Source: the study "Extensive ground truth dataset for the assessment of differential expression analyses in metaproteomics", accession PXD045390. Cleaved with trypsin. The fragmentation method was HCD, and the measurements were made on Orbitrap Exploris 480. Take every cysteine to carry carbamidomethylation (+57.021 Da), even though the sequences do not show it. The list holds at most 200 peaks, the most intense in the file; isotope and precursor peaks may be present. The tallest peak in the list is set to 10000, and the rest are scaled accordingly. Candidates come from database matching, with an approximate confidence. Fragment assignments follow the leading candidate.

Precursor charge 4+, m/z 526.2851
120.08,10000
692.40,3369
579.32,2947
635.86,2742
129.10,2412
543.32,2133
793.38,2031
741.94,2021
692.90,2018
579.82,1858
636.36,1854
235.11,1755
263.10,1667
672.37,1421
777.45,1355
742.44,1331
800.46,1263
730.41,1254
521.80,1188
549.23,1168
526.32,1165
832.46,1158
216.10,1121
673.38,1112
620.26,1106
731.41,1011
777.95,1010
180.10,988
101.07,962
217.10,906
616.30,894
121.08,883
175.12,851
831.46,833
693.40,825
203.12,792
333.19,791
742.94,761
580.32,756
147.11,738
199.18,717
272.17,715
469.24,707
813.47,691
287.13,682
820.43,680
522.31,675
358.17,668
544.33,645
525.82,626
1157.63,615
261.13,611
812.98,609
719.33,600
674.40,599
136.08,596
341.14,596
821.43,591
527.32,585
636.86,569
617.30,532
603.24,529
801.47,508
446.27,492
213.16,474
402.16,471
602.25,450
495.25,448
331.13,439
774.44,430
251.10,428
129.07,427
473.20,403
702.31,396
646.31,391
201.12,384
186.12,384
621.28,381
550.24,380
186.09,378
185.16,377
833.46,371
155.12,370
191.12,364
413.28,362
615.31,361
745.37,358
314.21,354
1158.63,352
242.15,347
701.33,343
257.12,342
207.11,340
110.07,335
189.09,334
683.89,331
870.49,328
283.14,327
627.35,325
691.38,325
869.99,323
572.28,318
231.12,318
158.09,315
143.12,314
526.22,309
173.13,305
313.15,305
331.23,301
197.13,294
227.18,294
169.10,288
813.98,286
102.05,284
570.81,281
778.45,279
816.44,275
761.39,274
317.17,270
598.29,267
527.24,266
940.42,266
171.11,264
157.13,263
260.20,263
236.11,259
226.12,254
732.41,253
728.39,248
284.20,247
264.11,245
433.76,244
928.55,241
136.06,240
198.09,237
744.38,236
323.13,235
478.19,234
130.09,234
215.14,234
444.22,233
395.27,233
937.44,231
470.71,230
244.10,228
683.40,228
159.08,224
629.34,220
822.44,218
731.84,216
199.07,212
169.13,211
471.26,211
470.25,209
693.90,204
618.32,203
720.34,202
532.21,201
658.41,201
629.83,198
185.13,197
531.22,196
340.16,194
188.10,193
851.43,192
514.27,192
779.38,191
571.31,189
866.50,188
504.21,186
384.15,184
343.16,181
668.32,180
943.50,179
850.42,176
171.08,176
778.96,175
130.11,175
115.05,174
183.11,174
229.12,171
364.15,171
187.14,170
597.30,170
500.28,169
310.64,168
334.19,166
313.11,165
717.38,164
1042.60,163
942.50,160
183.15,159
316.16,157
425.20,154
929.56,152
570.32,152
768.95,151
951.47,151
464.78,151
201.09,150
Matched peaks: y1 +R at 175.12; y3 +GT at 333.19; y4 +I at 446.27; y5 +P at 543.32; y5^2 at 272.17; y6 +E at 672.37; y7 +K at 800.46; y8 +K at 928.55; y8^2 at 464.78; y9 +N at 1042.60; y9^2 at 521.80; y10 +D at 1157.63; y10^2 at 579.32; y11^2 +I at 635.86; y12^2 +L at 692.40; y13^2 +V at 741.94; y14^2 +A at 777.45; y15^2 +A at 812.98; y16^2 +N at 869.99; b2 +FD at 263.10; b3 +T at 364.15; b4 +N at 478.19; b5 +A at 549.23; b6 +A at 620.26; b7 +V at 719.33; y1-NH3 at 158.09; y3-NH3 at 316.16; y10-H2O^2 at 570.32; y10-NH3^2 at 570.81; y11-NH3^2 at 627.35; y12-H2O^2 at 683.40; y12-NH3^2 at 683.89; y14-NH3^2 at 768.95; b5-H2O at 531.22; b5-NH3 at 532.21; b6-H2O at 602.25; b6-NH3 at 603.24; b7-H2O at 701.33; b7-NH3 at 702.31; a2 at 235.11; internal AV-CO at 143.12; internal GT at 159.08; internal AV at 171.11; internal VL-CO at 185.16; internal NA at 186.09; internal TN-CO at 188.10; internal TN-H2O at 198.09; internal LI-CO at 199.18; internal ID-CO at 201.12; internal VL at 213.16; internal TN at 216.10; internal LI at 227.18; internal ID at 229.12; internal AAV at 242.15; internal NAA at 257.12; internal AVL at 284.20; internal TNA at 287.13; internal DTN-H2O at 313.11; internal DTN at 331.13; internal IDN at 343.16; internal DNK at 358.17; internal DTNA at 402.16; internal IDNK at 471.26; immonium E at 102.05; immonium F at 120.08; immonium F 13C at 121.08; a2 13C at 236.11; b2 13C at 264.11; y3 13C at 334.19; y9^2 13C at 522.31; y5 13C at 544.33; b5 13C at 550.24; y10-NH3^2 13C at 571.31; y10^2 13C at 579.82; y10^2 13C2 at 580.32; y11^2 13C at 636.36; y11^2 13C2 at 636.86; y12^2 13C at 692.90; y12^2 13C2 at 693.40; y12^2 13C3 at 693.90; b7 13C at 720.34; y13^2 13C at 742.44; y13^2 13C2 at 742.94; y14^2 13C at 777.95; y14^2 13C2 at 778.45; y14^2 13C3 at 778.96; y7 13C at 801.47; y15^2 13C at 813.47; y15^2 13C2 at 813.98; y16^2 13C at 870.49; y8 13C at 929.56; y10 13C at 1158.63
Shortlist:
#1 FDTNAAVLIDNKKEPIGTR	0.99
Modified residues: none
Chemical formula: C92H152N26O30
Precursor error: -2.6 ppm
Share of listed intensity explained: 62%
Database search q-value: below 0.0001
Precursor neutral mass: 2101.111 Da
Order taken from the database: F1-D2, G17-T18
Likely also present: DGKPAFQTGGGLDALK/3 at m/z 525.61, with y1 at 147.11; y2 at 260.20; y3 at 331.23; b5 at 469.24; y8 at 730.41; y9 at 831.46